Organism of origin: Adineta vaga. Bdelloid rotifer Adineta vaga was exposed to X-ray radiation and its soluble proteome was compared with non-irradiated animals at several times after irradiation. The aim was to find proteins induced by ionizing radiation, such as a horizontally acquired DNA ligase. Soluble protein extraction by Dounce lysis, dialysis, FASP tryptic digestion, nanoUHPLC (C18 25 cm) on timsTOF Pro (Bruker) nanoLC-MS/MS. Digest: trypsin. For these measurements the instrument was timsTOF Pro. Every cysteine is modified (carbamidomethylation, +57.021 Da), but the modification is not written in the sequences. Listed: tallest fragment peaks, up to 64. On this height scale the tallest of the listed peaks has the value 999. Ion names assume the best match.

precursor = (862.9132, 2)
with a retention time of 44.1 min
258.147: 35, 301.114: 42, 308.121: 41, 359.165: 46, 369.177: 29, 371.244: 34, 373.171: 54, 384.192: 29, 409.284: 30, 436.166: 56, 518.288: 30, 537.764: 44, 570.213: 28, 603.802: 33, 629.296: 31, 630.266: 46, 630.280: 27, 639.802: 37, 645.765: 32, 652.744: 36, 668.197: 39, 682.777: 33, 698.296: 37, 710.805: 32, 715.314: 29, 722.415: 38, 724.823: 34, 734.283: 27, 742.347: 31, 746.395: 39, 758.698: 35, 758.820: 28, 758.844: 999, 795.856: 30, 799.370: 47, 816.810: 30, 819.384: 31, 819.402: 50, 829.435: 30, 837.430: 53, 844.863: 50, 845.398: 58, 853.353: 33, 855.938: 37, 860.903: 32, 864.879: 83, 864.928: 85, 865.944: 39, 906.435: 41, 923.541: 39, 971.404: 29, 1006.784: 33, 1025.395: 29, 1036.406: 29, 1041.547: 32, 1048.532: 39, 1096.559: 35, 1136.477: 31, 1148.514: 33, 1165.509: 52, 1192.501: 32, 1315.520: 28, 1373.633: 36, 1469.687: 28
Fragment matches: none
ID: unknown
Measured neutral mass: 1723.812 Da